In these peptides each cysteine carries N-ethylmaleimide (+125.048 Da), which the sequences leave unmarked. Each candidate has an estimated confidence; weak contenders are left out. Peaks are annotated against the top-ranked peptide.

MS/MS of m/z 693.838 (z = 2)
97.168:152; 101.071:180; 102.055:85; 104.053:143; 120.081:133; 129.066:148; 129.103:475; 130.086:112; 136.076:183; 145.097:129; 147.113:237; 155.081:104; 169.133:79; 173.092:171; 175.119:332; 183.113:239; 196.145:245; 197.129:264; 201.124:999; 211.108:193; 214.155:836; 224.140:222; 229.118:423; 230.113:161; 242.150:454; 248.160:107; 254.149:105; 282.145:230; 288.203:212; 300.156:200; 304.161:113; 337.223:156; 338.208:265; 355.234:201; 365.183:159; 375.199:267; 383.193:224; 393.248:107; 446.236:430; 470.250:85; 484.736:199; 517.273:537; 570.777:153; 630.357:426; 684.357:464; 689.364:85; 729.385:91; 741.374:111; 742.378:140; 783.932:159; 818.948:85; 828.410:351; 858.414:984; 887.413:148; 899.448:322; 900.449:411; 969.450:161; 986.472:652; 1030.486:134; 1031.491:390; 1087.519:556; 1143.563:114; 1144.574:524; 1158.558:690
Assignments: 201.124 -> a(2)+, 858.414 -> y(7)+, 1158.558 -> y(10)+, 986.472 -> y(8)+, 1087.519 -> y(9)+, 517.273 -> y(5)+, 446.236 -> y(4)+, 630.357 -> y(6)+, 229.118 -> b(2)+, 175.119 -> y(1)+, 375.199 -> y(3)+, 282.145 -> b(3)-H2O+, 383.193 -> b(4)-H2O+, 300.156 -> b(3)+, 484.736 -> y(8)-H2O++, 211.108 -> b(2)-H2O+, 101.071 -> immonium Q, 173.092 -> internal AT, 969.450 -> y(8)-NH3+, 230.113 -> internal TQ, 570.777 -> y(10)-H2O++, 145.097 -> internal AT-CO, 304.161 -> y(2)+, 155.081 -> internal AT-H2O, 102.055 -> a(1)+
Assignment: EVATQCLAAAER (very strong)
Formula: C57H95N17O21S; Monoisotopic mass: 1385.6609 Da; Share of listed intensity explained: 49%; Bond coverage: 10 of 11; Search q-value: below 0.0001; Measured neutral mass: 1385.661 Da; Residues whose order the peaks leave open: E1-V2
Looks chimeric with: QILMASGSTTFTK [z=2] - 147.113 -> y(1)+, 242.150 -> b(2)+, 248.160 -> y(2)+, 355.234 -> b(3)+, 684.357 -> y(6)+, 741.374 -> y(7)+, 828.410 -> y(8)+, 899.448 -> y(9)+, 1030.486 -> y(10)+

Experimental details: Sample source (organism): Drosophila melanogaster. Sample details: strain: S2R+; material: cells; genotype: control knockdown (lacZ dsRNA). Proteolysis: trypsin. Acquisition details: instrument Q Exactive Plus, fragmentation HCD.